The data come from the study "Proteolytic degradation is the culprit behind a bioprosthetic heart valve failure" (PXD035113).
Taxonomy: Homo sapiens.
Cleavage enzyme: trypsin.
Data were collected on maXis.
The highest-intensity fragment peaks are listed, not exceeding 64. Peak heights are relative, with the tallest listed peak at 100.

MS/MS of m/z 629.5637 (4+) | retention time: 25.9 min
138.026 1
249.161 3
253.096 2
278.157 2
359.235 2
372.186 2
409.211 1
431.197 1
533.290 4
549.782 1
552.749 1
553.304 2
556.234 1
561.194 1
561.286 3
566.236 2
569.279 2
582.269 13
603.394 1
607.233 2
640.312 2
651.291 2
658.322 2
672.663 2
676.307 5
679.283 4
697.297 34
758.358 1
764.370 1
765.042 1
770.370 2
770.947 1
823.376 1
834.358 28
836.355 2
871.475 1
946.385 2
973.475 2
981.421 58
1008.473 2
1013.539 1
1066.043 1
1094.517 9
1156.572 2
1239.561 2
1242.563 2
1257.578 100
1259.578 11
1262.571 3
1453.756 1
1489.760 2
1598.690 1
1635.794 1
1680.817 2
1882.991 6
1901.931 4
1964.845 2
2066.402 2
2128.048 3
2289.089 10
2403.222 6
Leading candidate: not identified
Neutral mass: 2514.226 Da